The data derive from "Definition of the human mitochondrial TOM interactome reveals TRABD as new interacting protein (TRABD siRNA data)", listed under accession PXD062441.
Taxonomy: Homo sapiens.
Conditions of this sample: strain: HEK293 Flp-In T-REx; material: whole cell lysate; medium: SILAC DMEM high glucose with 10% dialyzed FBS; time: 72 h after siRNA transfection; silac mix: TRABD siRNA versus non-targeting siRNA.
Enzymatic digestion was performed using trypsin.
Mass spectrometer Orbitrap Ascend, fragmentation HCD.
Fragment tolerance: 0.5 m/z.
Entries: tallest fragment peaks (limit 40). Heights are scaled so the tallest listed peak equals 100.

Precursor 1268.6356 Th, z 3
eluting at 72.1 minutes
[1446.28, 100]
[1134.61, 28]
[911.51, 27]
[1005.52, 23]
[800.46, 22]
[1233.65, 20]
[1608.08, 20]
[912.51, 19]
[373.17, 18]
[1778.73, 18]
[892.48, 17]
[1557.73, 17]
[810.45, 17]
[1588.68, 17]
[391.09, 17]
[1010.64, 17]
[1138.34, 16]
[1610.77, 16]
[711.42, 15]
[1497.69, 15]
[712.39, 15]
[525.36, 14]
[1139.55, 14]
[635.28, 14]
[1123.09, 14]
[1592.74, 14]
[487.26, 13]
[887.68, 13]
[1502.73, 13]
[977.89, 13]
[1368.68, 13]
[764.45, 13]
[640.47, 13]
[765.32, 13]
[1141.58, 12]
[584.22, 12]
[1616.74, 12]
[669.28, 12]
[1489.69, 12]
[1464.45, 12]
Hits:
1) LSELEDLLPSR[Label:13C(6)15N(4)]PEVPNIIGETEEVELQEFDSTR[Label:13C(6)15N(4)] [90%]
Mods: a heavy SILAC label on R11 and a heavy SILAC label on R33
Chemical formula: C152[13C]12H263N33[15N]8O61
Precursor mass error: -1.4 ppm
Explained intensity: 52%
Bond coverage: 14 of 32
Residues whose order the peaks leave open: L1-E5, D6-L7, S10-E13, V14-I18, G19-E20, T21-E23, F29-D30, S31-R33
Peak annotations: {"1446.28": "y25++", "1134.61": "y9", "1005.52": "y8", "800.46": "b7", "1233.65": "y10", "1608.08": "y28-H2O++", "373.17": "y3", "1778.73": "y15", "892.48": "y7", "1010.64": "b9", "635.28": "y5", "1592.74": "y13", "1502.73": "y26++", "764.45": "y6", "1616.74": "y28++", "669.28": "b6-H2O", "1489.69": "b13"}